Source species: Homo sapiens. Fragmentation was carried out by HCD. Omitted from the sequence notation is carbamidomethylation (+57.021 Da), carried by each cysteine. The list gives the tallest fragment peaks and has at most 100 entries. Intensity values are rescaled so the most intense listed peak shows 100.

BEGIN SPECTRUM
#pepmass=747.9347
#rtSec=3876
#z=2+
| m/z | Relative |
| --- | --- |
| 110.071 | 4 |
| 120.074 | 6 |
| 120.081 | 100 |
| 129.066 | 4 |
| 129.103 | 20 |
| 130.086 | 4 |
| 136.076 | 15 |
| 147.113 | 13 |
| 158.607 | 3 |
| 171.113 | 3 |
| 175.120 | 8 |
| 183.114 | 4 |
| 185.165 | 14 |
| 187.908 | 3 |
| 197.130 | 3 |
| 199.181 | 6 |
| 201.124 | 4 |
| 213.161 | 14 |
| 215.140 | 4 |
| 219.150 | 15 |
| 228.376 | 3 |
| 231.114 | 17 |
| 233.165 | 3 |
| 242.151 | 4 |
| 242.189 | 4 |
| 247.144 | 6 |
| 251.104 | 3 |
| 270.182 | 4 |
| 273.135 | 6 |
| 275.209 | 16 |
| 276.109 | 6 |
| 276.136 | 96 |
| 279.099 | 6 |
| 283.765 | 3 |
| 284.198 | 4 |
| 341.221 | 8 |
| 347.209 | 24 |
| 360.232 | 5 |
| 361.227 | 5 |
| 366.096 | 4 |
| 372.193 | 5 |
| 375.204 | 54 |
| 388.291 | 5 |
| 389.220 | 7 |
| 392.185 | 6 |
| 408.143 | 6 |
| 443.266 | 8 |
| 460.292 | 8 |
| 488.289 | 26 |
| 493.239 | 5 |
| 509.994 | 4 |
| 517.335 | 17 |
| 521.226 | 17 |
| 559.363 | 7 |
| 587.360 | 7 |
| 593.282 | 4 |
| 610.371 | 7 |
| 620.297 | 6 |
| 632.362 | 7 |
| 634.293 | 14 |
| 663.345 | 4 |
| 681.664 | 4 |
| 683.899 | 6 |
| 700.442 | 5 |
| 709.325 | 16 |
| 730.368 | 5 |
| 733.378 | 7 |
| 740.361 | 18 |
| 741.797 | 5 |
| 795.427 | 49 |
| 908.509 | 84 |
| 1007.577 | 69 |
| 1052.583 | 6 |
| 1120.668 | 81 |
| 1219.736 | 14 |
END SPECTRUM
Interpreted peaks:
147.11	y1
275.21	y2
388.29	y3
517.34	y4
632.36	y5
795.43	y6
908.51	y7
1007.58	y8
1120.67	y9
1219.74	y10
610.37	y10++
683.90	y11++
129.07	b2
276.14	b3
375.20	b4
488.29	b5
587.36	b6
700.44	b7
129.10	y1-H2O
130.09	y1-NH3
347.21	a4
460.29	a5
559.36	a6
185.17	internal VL-CO
213.16	internal VL
219.15	internal FV-CO
242.19	internal LK
247.14	internal FV
251.10	internal YD-CO
279.10	internal YD
360.23	internal FVL
392.19	internal LYD
408.14	internal YDE
521.23	internal LYDE
120.08	Imm-F
136.08	Imm-Y
First choice: GAFVLVLYDELKK
Estimated confidence: about even
Alternative assignments: GAFVLVLYDEIKK - about even
Measured neutral mass: 1493.855 Da